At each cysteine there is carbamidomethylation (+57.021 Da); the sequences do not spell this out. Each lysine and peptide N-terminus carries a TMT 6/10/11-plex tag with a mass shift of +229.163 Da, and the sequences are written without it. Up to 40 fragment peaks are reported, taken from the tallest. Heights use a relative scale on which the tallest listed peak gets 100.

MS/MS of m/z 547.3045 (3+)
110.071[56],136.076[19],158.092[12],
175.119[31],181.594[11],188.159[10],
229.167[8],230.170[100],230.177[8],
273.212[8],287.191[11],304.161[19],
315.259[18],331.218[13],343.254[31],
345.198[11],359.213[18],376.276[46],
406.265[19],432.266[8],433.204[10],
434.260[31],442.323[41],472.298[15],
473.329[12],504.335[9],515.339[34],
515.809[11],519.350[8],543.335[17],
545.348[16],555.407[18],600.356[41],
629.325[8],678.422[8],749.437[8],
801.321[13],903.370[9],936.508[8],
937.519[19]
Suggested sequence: LVINNGNGPVEER
Estimated confidence: confident
Mods: only the fixed ones
Intensity explained: 36%
Bonds covered: 7 of 12
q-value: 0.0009
Precursor neutral mass: 1638.892 Da
Marked peaks: y1-NH3+ (158.092), y1+ (175.119), intact tag (230.170), y2+ (304.161), a1+ (315.259), b1+ (343.254), y3+ (433.204), b2+ (442.323), b3+ (555.407), y5+ (629.325)

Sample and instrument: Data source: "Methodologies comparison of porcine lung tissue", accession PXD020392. Sample: Sus scrofa domesticus. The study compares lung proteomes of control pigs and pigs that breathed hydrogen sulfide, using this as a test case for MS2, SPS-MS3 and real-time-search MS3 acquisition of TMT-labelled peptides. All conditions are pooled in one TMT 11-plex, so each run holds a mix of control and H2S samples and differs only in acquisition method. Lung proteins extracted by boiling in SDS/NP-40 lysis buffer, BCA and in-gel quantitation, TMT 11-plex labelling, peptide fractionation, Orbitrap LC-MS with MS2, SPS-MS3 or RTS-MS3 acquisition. Proteolytic enzyme: trypsin. The fragmentation method was HCD, and the measurements were made on Orbitrap Fusion Lumos.